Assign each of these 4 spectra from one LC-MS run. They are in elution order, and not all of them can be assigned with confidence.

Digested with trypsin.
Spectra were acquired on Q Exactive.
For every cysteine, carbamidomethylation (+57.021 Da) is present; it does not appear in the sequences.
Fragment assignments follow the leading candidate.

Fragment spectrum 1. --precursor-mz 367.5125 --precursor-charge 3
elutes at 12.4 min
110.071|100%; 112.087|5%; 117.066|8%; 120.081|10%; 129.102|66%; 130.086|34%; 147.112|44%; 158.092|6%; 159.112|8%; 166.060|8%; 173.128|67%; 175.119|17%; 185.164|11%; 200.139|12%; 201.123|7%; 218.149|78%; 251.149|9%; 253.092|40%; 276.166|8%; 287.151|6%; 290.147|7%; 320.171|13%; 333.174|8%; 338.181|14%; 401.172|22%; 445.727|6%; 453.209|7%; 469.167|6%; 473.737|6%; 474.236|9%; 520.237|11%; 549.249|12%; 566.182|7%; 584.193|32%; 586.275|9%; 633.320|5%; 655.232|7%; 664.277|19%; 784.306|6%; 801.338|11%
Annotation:
m/z 147.11: y1
m/z 218.15: y2
m/z 333.17: y3
m/z 549.25: y5
m/z 664.28: y6
m/z 801.34: y7
m/z 401.17: y7 2+
m/z 129.10: y1-H2O
m/z 130.09: y1-NH3
m/z 200.14: y2-H2O
m/z 201.12: y2-NH3
m/z 784.31: y7-NH3
m/z 159.11: a2
m/z 251.15: int. IH
m/z 253.09: int. HD
m/z 320.17: int. SIH-H2O
m/z 338.18: int. SIH
m/z 453.21: int. SIHD
m/z 469.17: int. HDSE
m/z 110.07: Imm-H
Peptide: VSIHDSEDAK [0.98]
PTMs: none
Intensity explained: 68%

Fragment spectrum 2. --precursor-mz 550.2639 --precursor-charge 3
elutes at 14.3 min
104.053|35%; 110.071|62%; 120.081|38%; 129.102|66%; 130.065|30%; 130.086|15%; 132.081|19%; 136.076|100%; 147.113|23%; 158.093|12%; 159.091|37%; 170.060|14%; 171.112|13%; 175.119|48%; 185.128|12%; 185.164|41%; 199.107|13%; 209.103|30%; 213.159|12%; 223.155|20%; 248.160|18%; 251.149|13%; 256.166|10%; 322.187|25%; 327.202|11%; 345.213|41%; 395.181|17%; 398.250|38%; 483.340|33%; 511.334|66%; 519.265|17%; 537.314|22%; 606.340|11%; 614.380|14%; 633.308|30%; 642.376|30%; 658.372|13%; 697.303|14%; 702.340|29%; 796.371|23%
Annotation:
m/z 175.12: y1
m/z 322.19: y2
m/z 697.30: y5
m/z 398.25: b3
m/z 511.33: b4
m/z 642.38: b5
m/z 158.09: y1-NH3
m/z 519.27: y4-CH4SO
m/z 633.31: y5-CH4SO
m/z 796.37: y6-CH4SO
m/z 483.34: a4
m/z 614.38: a5
m/z 104.05: Imm-M
m/z 120.08: Imm-F
m/z 136.08: Imm-Y
Peptide: RLQLMM(+15.99)YNNM(+15.99)FR [0.70] or RLQLM(+15.99)MYNNM(+15.99)FR [0.25]

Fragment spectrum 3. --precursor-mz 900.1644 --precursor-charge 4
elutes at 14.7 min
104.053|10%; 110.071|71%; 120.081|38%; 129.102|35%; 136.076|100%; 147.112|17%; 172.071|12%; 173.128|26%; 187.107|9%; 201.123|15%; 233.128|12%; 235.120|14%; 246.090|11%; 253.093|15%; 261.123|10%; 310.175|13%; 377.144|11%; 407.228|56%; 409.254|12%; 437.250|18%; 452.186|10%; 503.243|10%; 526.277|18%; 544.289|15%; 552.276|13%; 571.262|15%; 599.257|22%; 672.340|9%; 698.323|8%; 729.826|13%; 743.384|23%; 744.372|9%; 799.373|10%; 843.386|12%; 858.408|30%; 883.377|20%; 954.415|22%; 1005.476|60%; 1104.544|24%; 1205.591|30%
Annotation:
m/z 147.11: y1
m/z 310.18: y2
m/z 407.23: y3
m/z 544.29: y4
m/z 672.34: y5
m/z 743.38: y6
m/z 858.41: y7
m/z 1005.48: y8
m/z 503.24: y8 2+
m/z 1104.54: y9
m/z 1205.59: y10
m/z 187.11: b2
m/z 437.25: b4
m/z 552.28: b5
m/z 883.38: b8
m/z 954.42: b9
m/z 729.83: b13 2+
m/z 843.39: b15 2+
m/z 129.10: y1-H2O
m/z 526.28: y4-H2O
m/z 409.25: a4
m/z 172.07: int. NG
m/z 173.13: int. SI-CO
m/z 201.12: int. SI
m/z 233.13: int. PY-CO
m/z 235.12: int. HP
m/z 246.09: int. NM
m/z 253.09: int. HD
m/z 261.12: int. PY
m/z 377.14: int. FND
m/z 452.19: int. DAQH
m/z 104.05: Imm-M
m/z 110.07: Imm-H
m/z 120.08: Imm-F
m/z 136.08: Imm-Y
Peptide: VSIHDSEDAKFNDINMANGNGYTVFDAQHPYK [0.99]
PTMs: none
Intensity explained: 93%

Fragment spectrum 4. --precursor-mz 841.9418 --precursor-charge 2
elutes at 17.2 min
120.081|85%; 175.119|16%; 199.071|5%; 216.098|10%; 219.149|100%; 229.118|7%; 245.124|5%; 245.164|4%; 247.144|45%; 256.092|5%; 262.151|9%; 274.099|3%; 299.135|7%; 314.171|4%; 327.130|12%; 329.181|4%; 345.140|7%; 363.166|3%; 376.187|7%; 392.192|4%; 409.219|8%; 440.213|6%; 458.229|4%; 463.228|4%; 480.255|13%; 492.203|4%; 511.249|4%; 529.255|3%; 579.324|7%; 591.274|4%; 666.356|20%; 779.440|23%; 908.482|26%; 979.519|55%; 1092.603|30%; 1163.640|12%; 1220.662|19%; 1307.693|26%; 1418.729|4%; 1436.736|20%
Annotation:
m/z 175.12: y1
m/z 262.15: y2
m/z 409.22: y3
m/z 480.26: y4
m/z 579.32: y5
m/z 666.36: y6
m/z 779.44: y7
m/z 908.48: y8
m/z 979.52: y9
m/z 1092.60: y10
m/z 1163.64: y11
m/z 1220.66: y12
m/z 1307.69: y13
m/z 1436.74: y14
m/z 247.14: b2
m/z 376.19: b3
m/z 591.27: b6
m/z 245.12: y2-NH3
m/z 392.19: y3-NH3
m/z 1418.73: y14-H2O
m/z 219.15: a2
m/z 216.10: int. SGA
m/z 229.12: int. VE
m/z 314.17: int. LAE
m/z 329.18: int. SGAL
m/z 345.14: int. ESGA
m/z 120.08: Imm-F
Peptide: FVESGALAELSVAFSR [0.99]
PTMs: none
Intensity explained: 90%